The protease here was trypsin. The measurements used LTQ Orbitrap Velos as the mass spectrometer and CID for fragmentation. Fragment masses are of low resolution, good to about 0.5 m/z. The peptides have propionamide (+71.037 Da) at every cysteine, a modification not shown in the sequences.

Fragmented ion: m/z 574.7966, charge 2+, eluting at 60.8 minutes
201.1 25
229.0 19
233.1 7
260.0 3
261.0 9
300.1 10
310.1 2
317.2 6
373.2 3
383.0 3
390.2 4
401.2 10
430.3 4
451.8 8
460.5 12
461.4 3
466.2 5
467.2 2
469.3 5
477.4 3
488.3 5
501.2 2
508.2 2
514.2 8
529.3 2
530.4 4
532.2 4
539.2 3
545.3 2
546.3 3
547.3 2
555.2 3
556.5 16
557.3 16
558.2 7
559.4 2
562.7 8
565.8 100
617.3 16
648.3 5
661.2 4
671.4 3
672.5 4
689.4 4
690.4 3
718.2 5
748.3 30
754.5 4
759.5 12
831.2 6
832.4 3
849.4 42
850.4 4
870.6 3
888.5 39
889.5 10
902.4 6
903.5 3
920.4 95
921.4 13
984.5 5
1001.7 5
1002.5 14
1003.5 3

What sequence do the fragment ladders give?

With m/z 574.7966 and charge 2+, the precursor has a neutral mass of 1147.579 Da.

y ions, from the C-terminus, starting at water plus a proton (19.018):
y2 260.0: +241.0 = a gap, perhaps K/Q + L/I
y4 488.3: +228.3 = a gap, perhaps D + L/I, or E + V, or M + P, or N + N
y5 617.3: +129.0 = E
y6 748.3: +131.0 = M
y7 849.4: +101.1 = T
y8 920.4: +71.0 = A
Beyond the last y ion, up to the whole peptide (MH+): 228.2 = a gap, perhaps D + L/I, or E + V, or M + P, or N + N

Starting from a proton (1.007), the b series reads from the N-terminus:
b2 229.0: +228.0 = a gap, perhaps D + L/I, or E + V, or M + P, or N + N
b3 300.1: +71.1 = A
b4 401.2: +101.1 = T
b5 532.2: +131.0 = M
b6 661.2: +129.0 = E
b 1002.5: +341.3 = residues not identified by this step
Between the last b ion and the whole peptide (MH+ - H2O): 128.1 = K/Q

Between the cleavages of b 1002.5 and y 260.0, by the precursor mass: 112.9 = L/I

From these steps alone: <gap 228.0>ATME<gap 228.3>L(K/Q). Any L could be I.

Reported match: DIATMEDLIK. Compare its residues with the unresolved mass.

- DI: calculated 228.111, observed 228.0
- DL: calculated 228.111, observed 228.3
Peptide mass: 1147.579 Da (calculated).

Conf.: secure
Fragment assignments: 201.1 (a2) | 229.0 (b2) | 260.0 (y2) | 300.1 (b3) | 401.2 (b4) | 451.8 (y8-H2O²⁺) | 488.3 (y4) | 514.2 (b5-H2O) | 532.2 (b5) | 565.8 (parent-H2O²⁺) | 617.3 (y5) | 661.2 (b6) | 748.3 (y6) | 849.4 (y7) | 850.4 (y7 isotope) | 902.4 (y8-H2O) | 903.5 (y8-H2O isotope) | 920.4 (y8) | 921.4 (y8 isotope) | 984.5 (b9-H2O) | 1002.5 (b9) | 1003.5 (b9 isotope)